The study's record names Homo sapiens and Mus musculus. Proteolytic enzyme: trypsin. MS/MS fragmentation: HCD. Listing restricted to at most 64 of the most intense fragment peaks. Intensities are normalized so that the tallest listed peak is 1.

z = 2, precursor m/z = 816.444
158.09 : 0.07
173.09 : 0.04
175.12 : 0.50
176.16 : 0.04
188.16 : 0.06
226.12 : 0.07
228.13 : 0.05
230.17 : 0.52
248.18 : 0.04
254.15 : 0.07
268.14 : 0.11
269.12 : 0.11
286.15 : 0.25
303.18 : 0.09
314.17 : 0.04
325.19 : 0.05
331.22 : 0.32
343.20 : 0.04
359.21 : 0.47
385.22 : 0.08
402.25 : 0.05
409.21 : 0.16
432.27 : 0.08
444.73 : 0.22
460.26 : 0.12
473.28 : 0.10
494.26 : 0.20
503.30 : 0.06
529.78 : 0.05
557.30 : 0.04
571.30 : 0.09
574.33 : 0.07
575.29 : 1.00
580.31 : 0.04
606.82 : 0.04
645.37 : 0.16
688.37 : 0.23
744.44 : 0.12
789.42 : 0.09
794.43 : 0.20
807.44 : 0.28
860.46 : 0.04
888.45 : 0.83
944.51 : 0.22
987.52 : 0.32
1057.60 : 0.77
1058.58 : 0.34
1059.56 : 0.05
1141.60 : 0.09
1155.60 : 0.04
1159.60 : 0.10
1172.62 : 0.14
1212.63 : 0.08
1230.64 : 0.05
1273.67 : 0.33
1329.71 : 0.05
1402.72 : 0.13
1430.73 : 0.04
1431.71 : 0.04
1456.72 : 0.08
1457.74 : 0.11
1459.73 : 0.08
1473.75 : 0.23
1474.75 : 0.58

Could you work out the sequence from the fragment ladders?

The 2+ precursor ion, m/z 816.444, has neutral mass 1630.873 Da.

The y ions, taken from the C-terminus, build up from water plus a proton (19.018):
y1 175.12: +156.10 = R
y2 303.18: +128.06 = Q
y3 402.25: +99.07 = V
y4 473.28: +71.03 = A
y5 574.33: +101.05 = T
y6 645.37: +71.04 = A
y7 744.44: +99.07 = V
y9 944.51: +200.07 = a gap that could be A + E
y10 1057.60: +113.09 = L/I
y11 1172.62: +115.02 = D
y12 1273.67: +101.05 = T
MH+ minus the last y ion: 358.21 = E with the terminal +229.16

The b ions, taken from the N-terminus, build up from a proton (1.007):
b1 359.21: +358.20 = E with the terminal +229.16
b2 460.26: +101.05 = T
b3 575.29: +115.03 = D
b4 688.37: +113.08 = L/I
b6 888.45: +200.08 = a gap that could be A + E
b7 987.52: +99.07 = V
b9 1159.60: +172.08 = a gap that could be A + T
b10 1230.64: +71.04 = A
b11 1329.71: +99.07 = V
How far from the last b ion to MH+ minus water? 284.16 = a gap that could be Q + R

Combined: [TMT6plex]-ETDL{200.08}VATAVQR. These steps give only the mass of each gap. Mass does not tell L from I, so L stands for either.

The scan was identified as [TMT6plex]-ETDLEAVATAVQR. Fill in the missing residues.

- EA: calculated 200.080, observed 200.08
The peptide's calculated mass is 1630.873 Da.

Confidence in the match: near certain, 99%
Fragment matches:
| m/z | ion |
|---|---|
| 158.09 | y1-NH3 |
| 173.09 | AT internal |
| 175.12 | y1 |
| 228.13 | VQ internal |
| 230.17 | intact tag |
| 286.15 | y2-NH3 |
| 303.18 | y2 |
| 314.17 | LEA internal |
| 331.22 | a1 |
| 343.20 | AVAT internal |
| 359.21 | b1 |
| 385.22 | y3-NH3 |
| 402.25 | y3 |
| 432.27 | a2 |
| 460.26 | b2 |
| 473.28 | y4 |
| 574.33 | y5 |
| 575.29 | b3 |
| 645.37 | y6 |
| 688.37 | b4 |
| 744.44 | y7 |
| 807.44 | precursor-H2O++ |
| 860.46 | a6 |
| 888.45 | b6 |
| 944.51 | y9 |
| 987.52 | b7 |
| 1057.60 | y10 |
| 1141.60 | b9-H2O |
| 1155.60 | y11-NH3 |
| 1159.60 | b9 |
| 1172.62 | y11 |
| 1212.63 | b10-H2O |
| 1230.64 | b10 |
| 1273.67 | y12 |
| 1329.71 | b11 |